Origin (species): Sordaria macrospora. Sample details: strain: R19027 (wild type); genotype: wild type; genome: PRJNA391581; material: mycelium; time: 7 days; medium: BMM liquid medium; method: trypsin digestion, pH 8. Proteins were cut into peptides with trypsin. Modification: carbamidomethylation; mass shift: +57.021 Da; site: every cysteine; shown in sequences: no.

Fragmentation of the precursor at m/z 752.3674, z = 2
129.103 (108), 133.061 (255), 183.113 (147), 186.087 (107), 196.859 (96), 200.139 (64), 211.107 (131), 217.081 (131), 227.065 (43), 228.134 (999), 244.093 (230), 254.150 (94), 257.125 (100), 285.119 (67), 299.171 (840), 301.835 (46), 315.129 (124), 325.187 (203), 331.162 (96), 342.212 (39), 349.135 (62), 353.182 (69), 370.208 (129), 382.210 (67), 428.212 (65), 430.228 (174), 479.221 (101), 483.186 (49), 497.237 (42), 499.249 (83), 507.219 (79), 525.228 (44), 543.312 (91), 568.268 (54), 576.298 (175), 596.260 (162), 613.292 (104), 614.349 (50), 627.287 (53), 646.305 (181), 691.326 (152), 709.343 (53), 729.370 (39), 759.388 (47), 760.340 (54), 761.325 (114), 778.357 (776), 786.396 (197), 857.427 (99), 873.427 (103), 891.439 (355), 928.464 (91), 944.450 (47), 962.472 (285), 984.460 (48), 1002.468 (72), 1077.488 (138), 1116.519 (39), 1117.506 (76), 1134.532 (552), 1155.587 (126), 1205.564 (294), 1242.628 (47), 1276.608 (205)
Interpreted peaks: y1 +N 133.061; y3 +SE 349.135; y5 +KV 576.298; y6 +D 691.326; y7 +S 778.357; y8 +I 891.439; y9 +A 962.472; y11 +GD 1134.532; y12 +A 1205.564; y13 +A 1276.608; b2 +LN 228.134; b3 +A 299.171; b4 +A 370.208; b7 +GDA 613.292; b12 1155.587; b13 +S 1242.628; y2-H2O 244.093; y7-H2O 760.340; y7-NH3 761.325; y8-H2O 873.427; y11-H2O 1116.519; y11-NH3 1117.506; b2-NH3 211.107; b4-NH3 353.182; b6-NH3 525.228; b7-NH3 596.260; b8-NH3 709.343; a2 200.139; a4 342.212; internal NA 186.087; internal SE 217.081; internal NAA 257.125; internal AAGD 315.129; internal SDK 331.162; internal SDKV 430.228
Best match: LNAAGDAISDKVSEN
Reliability: almost certain, 99%
Chemical formula: C61H102N18O26
Monoisotopic mass: 1502.7213 Da
Cleavages seen: 11 of 14
Neutral mass: 1502.720 Da
Termini: one end was not made by the enzyme
Order not fixed by the main ion series: L1-N2, G5-D6, K11-V12